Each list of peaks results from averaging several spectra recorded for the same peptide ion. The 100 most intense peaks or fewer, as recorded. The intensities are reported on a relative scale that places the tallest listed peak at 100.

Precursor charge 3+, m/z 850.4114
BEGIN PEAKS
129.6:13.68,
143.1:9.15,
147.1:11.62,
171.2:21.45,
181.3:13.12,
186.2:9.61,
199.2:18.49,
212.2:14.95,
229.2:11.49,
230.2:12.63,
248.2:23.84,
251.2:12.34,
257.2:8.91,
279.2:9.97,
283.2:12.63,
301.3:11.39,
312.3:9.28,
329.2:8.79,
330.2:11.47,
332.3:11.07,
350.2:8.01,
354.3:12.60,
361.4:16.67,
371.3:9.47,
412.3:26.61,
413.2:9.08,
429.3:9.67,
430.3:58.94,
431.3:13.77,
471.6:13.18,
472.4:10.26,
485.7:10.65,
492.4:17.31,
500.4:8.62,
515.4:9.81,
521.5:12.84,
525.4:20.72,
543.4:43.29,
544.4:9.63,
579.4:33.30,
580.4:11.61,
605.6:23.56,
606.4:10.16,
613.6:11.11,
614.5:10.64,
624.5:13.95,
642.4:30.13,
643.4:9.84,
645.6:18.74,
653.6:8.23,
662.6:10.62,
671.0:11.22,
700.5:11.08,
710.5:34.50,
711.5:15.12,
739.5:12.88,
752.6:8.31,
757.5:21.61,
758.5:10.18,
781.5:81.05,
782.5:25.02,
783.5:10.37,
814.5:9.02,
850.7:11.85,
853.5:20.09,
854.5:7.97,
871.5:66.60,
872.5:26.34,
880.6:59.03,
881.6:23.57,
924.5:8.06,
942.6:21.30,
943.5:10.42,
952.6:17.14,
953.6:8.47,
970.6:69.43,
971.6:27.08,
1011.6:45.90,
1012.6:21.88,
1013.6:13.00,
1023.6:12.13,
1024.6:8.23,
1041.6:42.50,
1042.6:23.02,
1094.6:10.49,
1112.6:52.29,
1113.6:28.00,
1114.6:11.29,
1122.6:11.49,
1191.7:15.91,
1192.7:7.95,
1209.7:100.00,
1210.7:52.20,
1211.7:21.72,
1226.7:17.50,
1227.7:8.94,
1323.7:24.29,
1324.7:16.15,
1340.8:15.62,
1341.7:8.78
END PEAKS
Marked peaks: 147.1 (y1+) | 248.2 (y2+) | 361.4 (y3+) | 181.3 (y3++) | 492.4 (y4+) | 579.4 (y5+) | 710.5 (y6+) | 781.5 (y7+) | 880.6 (y8+) | 1011.6 (y9+) | 1209.7 (y11+) | 1323.7 (y12+) | 430.3 (b3+) | 543.4 (b4+) | 642.4 (b5+) | 757.5 (b6+) | 814.5 (b7+) | 871.5 (b8+) | 970.6 (b9+) | 1041.6 (b10+) | 521.5 (b10++) | 1226.7 (b12+) | 1340.8 (b13+) | 671.0 (b13++) | 1191.7 (y11-H2O+) | 412.3 (b3-H2O+) | 525.4 (b4-H2O+) | 739.5 (b6-H2O+) | 853.5 (b8-H2O+) | 952.6 (b9-H2O+) | 1023.6 (b10-H2O+) | 515.4 (a4+) | 942.6 (a9+) | 1094.6 (b11-H2O+ or y10-H2O+) | 1112.6 (y10+ or b11+) | 413.2 (b3-H2O+ 13C) | 431.3 (b3+ 13C) | 544.4 (b4+ 13C) | 580.4 (y5+ 13C) | 643.4 (b5+ 13C) | 711.5 (y6+ 13C) | 758.5 (b6+ 13C) | 782.5 (y7+ 13C) | 854.5 (b8-H2O+ 13C) | 872.5 (b8+ 13C) | 881.6 (y8+ 13C) | 953.6 (b9-H2O+ 13C) | 971.6 (b9+ 13C) | 1012.6 (y9+ 13C) | 1024.6 (b10-H2O+ 13C) | 1042.6 (b10+ 13C) | 1227.7 (b12+ 13C) | 1324.7 (y12+ 13C) | 1341.7 (b13+ 13C)
Top candidate: EYHLVDGGVAANNPTMVAMSMLTK
Match confidence: confident
Chemical formula: C109H177N29O35S3; Calculated mass: 2548.2124 Da; Intensity explained: 69%; Order taken from the database: E1-H3, A11-N12, P14-T15

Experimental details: The sample analysed here came from Zea mays. Fragmentation by HCD. Expect fragment mass errors of up to 0.5 m/z.